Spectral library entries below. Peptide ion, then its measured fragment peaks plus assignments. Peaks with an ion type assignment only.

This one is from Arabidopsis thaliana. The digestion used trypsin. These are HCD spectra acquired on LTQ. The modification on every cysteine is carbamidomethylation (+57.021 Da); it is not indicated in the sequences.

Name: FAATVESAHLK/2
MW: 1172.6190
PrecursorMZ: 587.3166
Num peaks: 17
102.055 14 imm E
110.071 13 imm H
120.081 90 imm F
129.102 100 y1-18
130.086 11 y1-17
147.113 33 y1
191.117 74 a2
219.112 96 b2
260.196 54 y2
290.149 17 b3
343.198 13 int(AATV)
397.254 17 y3
555.326 17 y5
684.366 36 y6
783.435 27 y7
884.482 29 y8
955.520 36 y9
Conf.: almost certain, 99%

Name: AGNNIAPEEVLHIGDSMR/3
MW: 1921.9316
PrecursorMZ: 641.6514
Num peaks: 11
110.071 31 imm H
129.066 67 b2
175.119 69 y1
340.123 43 b4-17
357.151 42 b4
393.191 31 y3
565.236 40 y5
678.322 35 y6
691.838 98 y12^2
727.357 100 y13^2
815.381 55 y7
Conf.: almost certain, 99%

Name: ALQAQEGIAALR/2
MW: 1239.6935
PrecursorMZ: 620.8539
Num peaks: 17
101.071 94 imm Q
157.133 100 a2
175.119 33 y1
185.128 72 b2
242.148 16 int(GIA)
288.201 16 y2
313.185 58 b3
359.239 19 y3
384.223 16 b4
430.276 47 y4
519.787 47 y10-18^2
600.380 68 y6
729.422 54 y7
857.481 63 y8
928.518 92 y9
1039.547 15 y10-17
1056.574 25 y10
Conf.: almost certain, 99%